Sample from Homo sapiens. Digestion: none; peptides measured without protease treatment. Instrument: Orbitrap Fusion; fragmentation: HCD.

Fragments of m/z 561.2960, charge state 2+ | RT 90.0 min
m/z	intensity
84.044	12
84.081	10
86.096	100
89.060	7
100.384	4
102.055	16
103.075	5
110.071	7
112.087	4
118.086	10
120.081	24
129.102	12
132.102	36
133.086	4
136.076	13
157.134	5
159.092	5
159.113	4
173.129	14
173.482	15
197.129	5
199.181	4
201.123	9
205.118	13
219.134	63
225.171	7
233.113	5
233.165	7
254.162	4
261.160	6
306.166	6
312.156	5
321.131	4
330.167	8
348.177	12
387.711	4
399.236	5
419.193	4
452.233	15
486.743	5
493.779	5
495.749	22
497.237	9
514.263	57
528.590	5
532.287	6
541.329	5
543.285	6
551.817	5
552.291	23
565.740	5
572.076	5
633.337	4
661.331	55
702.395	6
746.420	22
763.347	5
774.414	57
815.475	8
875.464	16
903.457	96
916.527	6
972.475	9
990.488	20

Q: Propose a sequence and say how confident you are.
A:
* RIEDFIESL | 0.99

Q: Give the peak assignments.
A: y1 (132.102), y2 (219.134), y3 (348.177), b3 (399.236), b4 (514.263), b5 (661.331), b6 (774.414), b6++ (387.711), b7 (903.457), b7++ (452.233), b8 (990.488), b8++ (495.749), y2-H2O (201.123), y3-H2O (330.167), b4-NH3 (497.237), b8-H2O (972.475), b8-H2O++ (486.743), a5 (633.337), a6 (746.420), a7 (875.464), precursor-H2O++ (552.291), internal FI-CO (233.165), internal FI (261.160), imm E-H2O (84.044), imm L/I (86.096), imm E (102.055), imm R-NH3 (112.087), imm F (120.081)

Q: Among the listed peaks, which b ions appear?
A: b3, b4, b5, b6, b7 and b8.

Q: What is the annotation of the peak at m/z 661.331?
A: Identity of m/z 661.331: b5 - the first 5 residues (RIEDF), charge 1+.